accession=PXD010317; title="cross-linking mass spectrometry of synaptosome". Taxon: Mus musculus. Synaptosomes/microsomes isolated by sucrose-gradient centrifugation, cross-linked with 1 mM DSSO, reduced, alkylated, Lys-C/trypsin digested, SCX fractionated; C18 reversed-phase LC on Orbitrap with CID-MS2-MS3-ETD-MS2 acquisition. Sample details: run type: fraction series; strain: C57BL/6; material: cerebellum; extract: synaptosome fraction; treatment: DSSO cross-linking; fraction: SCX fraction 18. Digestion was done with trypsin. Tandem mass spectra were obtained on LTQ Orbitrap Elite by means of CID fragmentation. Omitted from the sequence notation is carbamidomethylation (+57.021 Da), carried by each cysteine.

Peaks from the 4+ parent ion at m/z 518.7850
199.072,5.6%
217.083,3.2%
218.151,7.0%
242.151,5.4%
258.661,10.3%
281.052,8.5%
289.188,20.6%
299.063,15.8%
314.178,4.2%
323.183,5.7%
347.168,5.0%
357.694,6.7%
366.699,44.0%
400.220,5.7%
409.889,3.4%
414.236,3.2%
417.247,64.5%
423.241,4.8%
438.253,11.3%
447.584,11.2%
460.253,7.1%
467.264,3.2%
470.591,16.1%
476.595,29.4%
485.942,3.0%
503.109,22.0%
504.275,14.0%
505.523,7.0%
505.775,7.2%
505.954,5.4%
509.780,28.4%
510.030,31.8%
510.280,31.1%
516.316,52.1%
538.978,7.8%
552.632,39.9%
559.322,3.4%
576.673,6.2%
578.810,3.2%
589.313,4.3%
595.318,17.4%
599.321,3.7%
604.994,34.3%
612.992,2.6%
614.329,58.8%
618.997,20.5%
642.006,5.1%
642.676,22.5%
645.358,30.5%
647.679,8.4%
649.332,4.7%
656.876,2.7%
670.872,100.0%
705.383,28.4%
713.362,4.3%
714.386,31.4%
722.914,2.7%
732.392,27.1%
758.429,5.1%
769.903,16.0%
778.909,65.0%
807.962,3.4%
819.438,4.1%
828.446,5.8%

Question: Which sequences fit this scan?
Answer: IQDLEHHLGLALSEVQAAK
Certainty: near certain
Runners-up: none

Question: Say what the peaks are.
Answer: 218.151: y2 | 289.188: y3 | 417.247: y4 | 516.316: y5 | 258.661: y5^2 | 645.358: y6 | 323.183: y6^2 | 732.392: y7 | 366.699: y7^2 | 423.241: y8^2 | 242.151: b2 | 578.810: b10^2 | 614.329: b11^2 | 409.889: b11^3 | 670.872: b12^2 | 447.584: b12^3 | 714.386: b13^2 | 476.595: b13^3 | 778.909: b14^2 | 828.446: b15^2 | 552.632: b15^3 | 595.318: b16^3 | 618.997: b17^3 | 642.676: b18^3 | 400.220: y4-NH3 | 314.178: y6-H2O^2 | 357.694: y7-H2O^2 | 414.236: y8-H2O^2 | 705.383: b13-H2O^2 | 769.903: b14-H2O^2 | 819.438: b15-H2O^2 | 199.072: internal SE-H2O | 217.083: internal SE

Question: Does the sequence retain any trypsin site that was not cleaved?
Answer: Missed sites: 0.